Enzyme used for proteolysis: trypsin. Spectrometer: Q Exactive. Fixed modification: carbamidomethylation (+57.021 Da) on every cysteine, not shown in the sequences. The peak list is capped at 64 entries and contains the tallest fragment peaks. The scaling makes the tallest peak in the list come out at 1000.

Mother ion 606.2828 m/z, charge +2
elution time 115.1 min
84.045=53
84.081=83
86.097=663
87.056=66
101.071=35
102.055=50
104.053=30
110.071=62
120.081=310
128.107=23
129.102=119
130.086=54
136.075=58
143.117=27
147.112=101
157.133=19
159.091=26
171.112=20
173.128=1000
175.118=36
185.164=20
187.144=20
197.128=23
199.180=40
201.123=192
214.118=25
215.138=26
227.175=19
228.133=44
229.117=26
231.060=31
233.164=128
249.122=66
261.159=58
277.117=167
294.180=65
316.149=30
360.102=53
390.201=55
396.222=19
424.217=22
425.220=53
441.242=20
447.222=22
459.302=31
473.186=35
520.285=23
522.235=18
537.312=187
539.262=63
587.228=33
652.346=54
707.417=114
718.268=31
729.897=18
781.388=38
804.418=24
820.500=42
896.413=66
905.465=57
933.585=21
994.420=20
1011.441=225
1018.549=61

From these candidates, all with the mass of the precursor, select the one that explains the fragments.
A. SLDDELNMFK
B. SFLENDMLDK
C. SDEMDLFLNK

Candidate A: SLDDELNMFK. Matched ions (b and y): 10 for A, 1 for B and 2 for C.

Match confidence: confident, 99%
Assignments: 147.112 = y1; 294.180 = y2; 425.220 = y3; 539.262 = y4; 652.346 = y5; 781.388 = y6; 896.413 = y7; 1011.441 = y8; 201.123 = b2; 316.149 = b3; 129.102 = y1-18; 130.086 = y1-17; 522.235 = y4-17; 994.420 = y8-17; 173.128 = a2; 228.133 = internal LN; 229.117 = internal LD; 231.060 = internal DD; 360.102 = internal DDE; 473.186 = internal LDDE; 84.045 = Imm-E-18; 84.081 = Imm-K-17; 86.097 = Imm-L/I; 87.056 = Imm-N; 102.055 = Imm-E; 104.053 = Imm-M; 120.081 = Imm-F
Apparently also in the isolation window: LFVGGLNVLTTEDGVRK [z=3] - 261.159 = b2; 459.302 = y4; 804.418 = y7; 905.465 = y8; 1018.549 = y9